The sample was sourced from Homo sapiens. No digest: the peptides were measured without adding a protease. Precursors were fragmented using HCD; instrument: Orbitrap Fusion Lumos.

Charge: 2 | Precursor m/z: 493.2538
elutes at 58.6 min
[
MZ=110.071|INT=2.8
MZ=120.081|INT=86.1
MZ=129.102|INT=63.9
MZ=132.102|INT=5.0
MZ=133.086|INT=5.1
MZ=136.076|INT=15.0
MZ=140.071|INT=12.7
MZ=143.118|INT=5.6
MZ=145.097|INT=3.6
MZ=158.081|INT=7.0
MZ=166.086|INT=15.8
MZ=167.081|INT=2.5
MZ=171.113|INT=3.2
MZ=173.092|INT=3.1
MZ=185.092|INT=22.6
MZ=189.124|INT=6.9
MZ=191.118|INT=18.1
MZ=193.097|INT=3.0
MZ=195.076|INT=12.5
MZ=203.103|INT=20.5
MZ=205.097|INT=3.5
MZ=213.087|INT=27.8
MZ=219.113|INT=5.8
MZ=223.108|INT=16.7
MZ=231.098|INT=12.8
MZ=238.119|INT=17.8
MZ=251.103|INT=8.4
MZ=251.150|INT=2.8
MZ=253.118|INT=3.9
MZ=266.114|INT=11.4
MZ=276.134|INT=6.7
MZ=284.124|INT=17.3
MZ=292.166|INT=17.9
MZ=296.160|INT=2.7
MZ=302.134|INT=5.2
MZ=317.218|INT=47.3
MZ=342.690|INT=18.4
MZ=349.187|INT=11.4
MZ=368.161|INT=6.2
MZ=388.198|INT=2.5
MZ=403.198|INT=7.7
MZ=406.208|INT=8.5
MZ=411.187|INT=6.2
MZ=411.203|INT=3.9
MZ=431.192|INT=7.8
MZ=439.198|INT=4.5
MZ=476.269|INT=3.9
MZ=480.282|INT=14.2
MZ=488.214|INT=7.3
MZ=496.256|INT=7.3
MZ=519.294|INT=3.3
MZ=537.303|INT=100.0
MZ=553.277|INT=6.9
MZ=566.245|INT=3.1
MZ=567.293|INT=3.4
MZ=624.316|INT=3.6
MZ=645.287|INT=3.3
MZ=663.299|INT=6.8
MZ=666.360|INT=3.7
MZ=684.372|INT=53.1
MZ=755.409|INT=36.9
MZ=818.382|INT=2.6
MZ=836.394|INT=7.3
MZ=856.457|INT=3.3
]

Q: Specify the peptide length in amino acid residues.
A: The peptide has 9 residues.

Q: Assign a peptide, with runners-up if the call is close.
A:
* ETAFGYKGL - 99%

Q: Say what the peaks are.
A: y1 = 132.10, y2 = 189.12, y3 = 317.22, y4 = 480.28, y5 = 537.30, y6 = 684.37, y6 2+ = 342.69, y7 = 755.41, y8 = 856.46, b2 = 231.10, b3 = 302.13, y2-H2O = 171.11, b2-H2O = 213.09, b3-H2O = 284.12, b4-H2O = 431.19, b5-H2O = 488.21, b8-H2O = 836.39, a2 = 203.10, int TA-CO = 145.10, int TA = 173.09, int AF-CO = 191.12, int FG = 205.10, int AF = 219.11, int AFG = 276.13, int YK = 292.17, int GYK = 349.19, int FGY = 368.16, int GYKG = 406.21, int AFGY = 439.20, int FGYK = 496.26, immonium F = 120.08, immonium Y = 136.08